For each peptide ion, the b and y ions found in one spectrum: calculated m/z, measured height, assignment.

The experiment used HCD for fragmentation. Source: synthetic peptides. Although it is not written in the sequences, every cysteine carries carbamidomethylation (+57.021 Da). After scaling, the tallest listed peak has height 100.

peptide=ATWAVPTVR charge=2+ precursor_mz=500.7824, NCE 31
mz: 929.520, h: 1, label: y(8)
mz: 828.473, h: 27, label: y(7)
mz: 727.377, h: 1, label: b(7)
mz: 642.393, h: 55, label: y(6)
mz: 571.356, h: 43, label: y(5)
mz: 529.277, h: 1, label: b(5)
mz: 472.288, h: 100, label: y(4)
mz: 430.208, h: 15, label: b(4)
mz: 414.740, h: 3, label: y(7)^2+
mz: 375.235, h: 2, label: y(3)
mz: 359.171, h: 14, label: b(3)
mz: 286.182, h: 3, label: y(5)^2+
mz: 274.187, h: 1, label: y(2)
mz: 236.648, h: 1, label: y(4)^2+
mz: 175.119, h: 17, label: y(1)
mz: 173.092, h: 15, label: b(2)

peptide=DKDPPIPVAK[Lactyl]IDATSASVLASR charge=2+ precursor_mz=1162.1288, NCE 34
mz: 1965.102, h: 2, label: y(19)
mz: 1868.049, h: 8, label: y(18)
mz: 1770.996, h: 4, label: y(17)
mz: 1657.912, h: 100, label: y(16)
mz: 1560.859, h: 5, label: y(15)
mz: 1461.791, h: 21, label: y(14)
mz: 1390.754, h: 11, label: y(13)
mz: 1246.704, h: 2, label: b(11)
mz: 1190.638, h: 17, label: y(12)
mz: 1077.553, h: 18, label: y(11)
mz: 983.054, h: 69, label: y(19)^2+
mz: 962.527, h: 30, label: y(10)
mz: 934.528, h: 2, label: y(18)^2+
mz: 933.504, h: 3, label: b(9)
mz: 891.489, h: 5, label: y(9)
mz: 862.467, h: 4, label: b(8)
mz: 829.460, h: 7, label: y(16)^2+
mz: 790.442, h: 4, label: y(8)
mz: 703.410, h: 3, label: y(7)
mz: 666.346, h: 30, label: b(6)
mz: 632.373, h: 1, label: y(6)
mz: 553.262, h: 4, label: b(5)
mz: 456.209, h: 5, label: b(4)
mz: 446.272, h: 4, label: y(4)
mz: 359.156, h: 8, label: b(3)
mz: 333.188, h: 5, label: y(3)
mz: 262.151, h: 2, label: y(2)
mz: 244.129, h: 5, label: b(2)
mz: 175.119, h: 10, label: y(1)

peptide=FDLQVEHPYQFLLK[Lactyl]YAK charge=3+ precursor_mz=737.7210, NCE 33
mz: 1342.741, h: 100, label: y(10)
mz: 1245.688, h: 15, label: y(9)
mz: 1082.625, h: 21, label: y(8)
mz: 1033.025, h: 13, label: b(16)^2+
mz: 1032.544, h: 18, label: y(16)^2+
mz: 975.030, h: 37, label: y(15)^2+
mz: 954.566, h: 23, label: y(7)
mz: 918.488, h: 14, label: y(14)^2+
mz: 854.459, h: 15, label: y(13)^2+
mz: 807.497, h: 15, label: y(6)
mz: 694.413, h: 27, label: y(5)
mz: 581.329, h: 38, label: y(4)
mz: 381.213, h: 36, label: y(3)
mz: 376.187, h: 10, label: b(3)
mz: 263.103, h: 64, label: b(2)
mz: 218.150, h: 53, label: y(2)
mz: 147.113, h: 58, label: y(1)

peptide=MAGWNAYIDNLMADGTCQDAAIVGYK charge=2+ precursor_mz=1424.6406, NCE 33
mz: 1826.841, h: 7, label: y(17)
mz: 1599.714, h: 18, label: y(15)
mz: 1468.674, h: 25, label: y(14)
mz: 1397.637, h: 27, label: y(13)
mz: 1282.610, h: 36, label: y(12)
mz: 1225.588, h: 9, label: y(11)
mz: 1124.541, h: 14, label: y(10)
mz: 964.510, h: 8, label: y(9)
mz: 836.451, h: 17, label: y(8)
mz: 721.424, h: 29, label: y(7)
mz: 650.387, h: 18, label: y(6)
mz: 579.350, h: 32, label: y(5)
mz: 466.266, h: 90, label: y(4)
mz: 367.198, h: 100, label: y(3)
mz: 310.176, h: 13, label: y(2)
mz: 147.113, h: 24, label: y(1)

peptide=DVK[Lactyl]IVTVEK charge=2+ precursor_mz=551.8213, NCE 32
mz: 956.530, h: 1, label: b(8)
mz: 888.540, h: 77, label: y(7)
mz: 688.424, h: 100, label: y(6)
mz: 575.340, h: 59, label: y(5)
mz: 528.303, h: 10, label: b(4)
mz: 494.308, h: 3, label: y(8)^2+
mz: 478.769, h: 2, label: b(8)^2+
mz: 476.271, h: 56, label: y(4)
mz: 444.774, h: 48, label: y(7)^2+
mz: 415.219, h: 57, label: b(3)
mz: 375.224, h: 29, label: y(3)
mz: 276.155, h: 40, label: y(2)
mz: 215.103, h: 34, label: b(2)
mz: 147.113, h: 44, label: y(1)

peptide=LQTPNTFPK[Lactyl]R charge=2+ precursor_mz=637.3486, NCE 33
mz: 1160.606, h: 2, label: y(9)
mz: 1099.578, h: 2, label: b(9)
mz: 1032.547, h: 45, label: y(8)
mz: 931.500, h: 100, label: y(7)
mz: 834.447, h: 13, label: y(6)
mz: 802.409, h: 2, label: b(7)
mz: 720.404, h: 16, label: y(5)
mz: 619.356, h: 13, label: y(4)
mz: 554.293, h: 1, label: b(5)
mz: 516.777, h: 8, label: y(8)^2+
mz: 472.288, h: 27, label: y(3)
mz: 466.253, h: 16, label: y(7)^2+
mz: 417.727, h: 1, label: y(6)^2+
mz: 375.235, h: 1, label: y(2)
mz: 343.198, h: 14, label: b(3)
mz: 242.150, h: 42, label: b(2)
mz: 175.119, h: 15, label: y(1)

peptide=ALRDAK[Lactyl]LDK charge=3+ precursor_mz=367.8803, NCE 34
mz: 761.404, h: 4, label: y(6)
mz: 727.410, h: 9, label: b(6)
mz: 575.340, h: 9, label: y(4)
mz: 527.294, h: 14, label: b(5)
mz: 515.798, h: 21, label: y(8)^2+
mz: 459.256, h: 15, label: y(7)^2+
mz: 456.257, h: 45, label: b(4)
mz: 375.224, h: 32, label: y(3)
mz: 341.230, h: 10, label: b(3)
mz: 288.174, h: 2, label: y(4)^2+
mz: 262.140, h: 82, label: y(2)
mz: 185.128, h: 9, label: b(2)
mz: 147.113, h: 100, label: y(1)

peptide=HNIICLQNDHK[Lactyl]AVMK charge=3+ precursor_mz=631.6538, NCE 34
mz: 1142.562, h: 11, label: y(9)
mz: 1014.504, h: 32, label: y(8)
mz: 785.434, h: 13, label: y(6)
mz: 648.375, h: 17, label: y(5)
mz: 478.277, h: 53, label: b(4)
mz: 448.259, h: 13, label: y(4)
mz: 393.221, h: 17, label: y(6)^2+
mz: 377.222, h: 14, label: y(3)
mz: 365.193, h: 48, label: b(3)
mz: 278.153, h: 43, label: y(2)
mz: 252.109, h: 71, label: b(2)
mz: 147.113, h: 100, label: y(1)

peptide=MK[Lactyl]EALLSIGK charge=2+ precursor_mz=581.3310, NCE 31
mz: 1030.614, h: 29, label: y(9)
mz: 845.444, h: 69, label: b(7)
mz: 830.498, h: 100, label: y(8)
mz: 758.412, h: 3, label: b(6)
mz: 701.456, h: 39, label: y(7)
mz: 645.328, h: 13, label: b(5)
mz: 630.419, h: 16, label: y(6)
mz: 532.244, h: 15, label: b(4)
mz: 517.334, h: 15, label: y(5)
mz: 515.811, h: 18, label: y(9)^2+
mz: 508.278, h: 31, label: b(9)^2+
mz: 461.206, h: 28, label: b(3)
mz: 404.250, h: 52, label: y(4)
mz: 332.164, h: 53, label: b(2)
mz: 317.218, h: 20, label: y(3)
mz: 204.134, h: 42, label: y(2)
mz: 147.113, h: 37, label: y(1)

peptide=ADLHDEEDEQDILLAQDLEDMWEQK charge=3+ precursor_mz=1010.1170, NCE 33
mz: 1707.771, h: 3, label: b(15)
mz: 1636.734, h: 4, label: b(14)
mz: 1618.778, h: 4, label: y(13)
mz: 1523.650, h: 20, label: b(13)
mz: 1505.694, h: 14, label: y(12)
mz: 1410.566, h: 37, label: b(12)
mz: 1392.610, h: 29, label: y(11)
mz: 1321.573, h: 15, label: y(10)
mz: 1297.481, h: 100, label: b(11)
mz: 1193.514, h: 26, label: y(9)
mz: 1182.455, h: 13, label: b(10)
mz: 1174.534, h: 6, label: y(19)^2+
mz: 1078.487, h: 17, label: y(8)
mz: 1054.396, h: 30, label: b(9)
mz: 965.403, h: 19, label: y(7)
mz: 925.353, h: 30, label: b(8)
mz: 836.361, h: 21, label: y(6)
mz: 810.326, h: 21, label: b(7)
mz: 762.328, h: 4, label: b(13)^2+
mz: 721.334, h: 21, label: y(5)
mz: 705.786, h: 13, label: b(12)^2+
mz: 681.284, h: 13, label: b(6)
mz: 649.244, h: 64, label: b(11)^2+
mz: 591.731, h: 12, label: b(10)^2+
mz: 590.293, h: 28, label: y(4)
mz: 552.241, h: 10, label: b(5)
mz: 527.702, h: 9, label: b(9)^2+
mz: 463.180, h: 4, label: b(8)^2+
mz: 437.214, h: 9, label: b(4)
mz: 404.214, h: 17, label: y(3)
mz: 300.155, h: 2, label: b(3)
mz: 275.171, h: 16, label: y(2)
mz: 187.071, h: 1, label: b(2)
mz: 147.113, h: 9, label: y(1)

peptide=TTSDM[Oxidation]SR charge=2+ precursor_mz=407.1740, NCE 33
mz: 306.126, h: 4, label: y(5)^2+
mz: 262.151, h: 100, label: y(2)
mz: 203.103, h: 14, label: b(2)
mz: 175.119, h: 51, label: y(1)